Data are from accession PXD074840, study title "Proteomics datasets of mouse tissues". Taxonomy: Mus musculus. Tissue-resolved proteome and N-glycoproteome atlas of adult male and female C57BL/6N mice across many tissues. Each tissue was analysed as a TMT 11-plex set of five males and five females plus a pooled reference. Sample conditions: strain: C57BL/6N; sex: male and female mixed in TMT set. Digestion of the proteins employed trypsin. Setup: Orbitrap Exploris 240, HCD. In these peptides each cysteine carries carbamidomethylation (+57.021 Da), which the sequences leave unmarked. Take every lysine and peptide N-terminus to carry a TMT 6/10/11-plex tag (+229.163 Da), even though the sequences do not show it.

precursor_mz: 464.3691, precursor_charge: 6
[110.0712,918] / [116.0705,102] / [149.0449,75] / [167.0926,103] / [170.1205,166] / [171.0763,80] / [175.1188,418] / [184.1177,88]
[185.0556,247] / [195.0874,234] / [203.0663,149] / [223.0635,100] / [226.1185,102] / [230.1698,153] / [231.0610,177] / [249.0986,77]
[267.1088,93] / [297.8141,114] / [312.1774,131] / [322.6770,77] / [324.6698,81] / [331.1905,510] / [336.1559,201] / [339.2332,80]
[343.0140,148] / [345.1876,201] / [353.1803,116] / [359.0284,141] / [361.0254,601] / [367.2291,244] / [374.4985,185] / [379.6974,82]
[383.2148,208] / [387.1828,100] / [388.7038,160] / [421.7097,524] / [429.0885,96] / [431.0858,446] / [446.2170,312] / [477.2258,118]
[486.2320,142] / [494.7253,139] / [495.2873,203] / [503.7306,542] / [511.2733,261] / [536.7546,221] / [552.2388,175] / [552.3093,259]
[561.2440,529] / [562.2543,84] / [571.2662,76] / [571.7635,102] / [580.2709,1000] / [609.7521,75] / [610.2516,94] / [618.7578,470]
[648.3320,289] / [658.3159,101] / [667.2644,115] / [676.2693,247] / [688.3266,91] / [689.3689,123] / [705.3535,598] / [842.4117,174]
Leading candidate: HQGHSDDDDDDGVSTEHGHQAHR (confidence 99%)
PTMs: only the fixed ones | Precursor mass error: -0.5 ppm | Bonds covered: 21 of 22 | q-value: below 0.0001 | Protein: Histidine-rich calcium-binding protein (Hrc, Q9WVE4) | Organism: Mus musculus | Measured neutral mass: 2780.171 Da | Residues whose order the peaks leave open: G12-V13
Peak annotations: immonium H at 110.0712, int(GH-CO) at 167.0926, y(1) at 175.1188, b(1)++ at 184.1177, int(SD-H2O) at 185.0556, int(GH) at 195.0874, int(SD) at 203.0663, cleaved tag at 230.1698, int(DD) at 231.0610, int(EH-H2O) at 249.0986, int(EH) at 267.1088, b(6)+++ at 297.8141, y(2) at 312.1774, y(5)++ at 324.6698, b(7)+++ at 336.1559, a(1) at 339.2332, b(4)++ at 345.1876, y(6)++ at 353.1803, b(1) at 367.2291, b(8)+++ at 374.4985, b(5)-H2O++ at 379.6974, y(3) at 383.2148, y(10)+++ at 387.1828, b(5)++ at 388.7038, y(7)++ at 421.7097, b(6)++ at 446.2170, y(8)-H2O++ at 477.2258, y(8)++ at 486.2320, b(7)-H2O++ at 494.7253, b(2) at 495.2873, b(7)++ at 503.7306, y(4) at 511.2733, y(9)++ at 536.7546, b(8)-H2O++ at 552.2388, b(3) at 552.3093, b(8)++ at 561.2440, y(10)-H2O++ at 571.2662, y(10)-NH3++ at 571.7635, y(10)++ at 580.2709, b(9)-H2O++ at 609.7521, b(9)-H2O++ isotope at 610.2516, b(9)++ at 618.7578, y(5) at 648.3320, y(12)++ at 658.3159, b(10)-H2O++ at 667.2644, b(10)++ at 676.2693, y(6)-NH3 at 688.3266, b(4) at 689.3689, y(6) at 705.3535, y(7) at 842.4117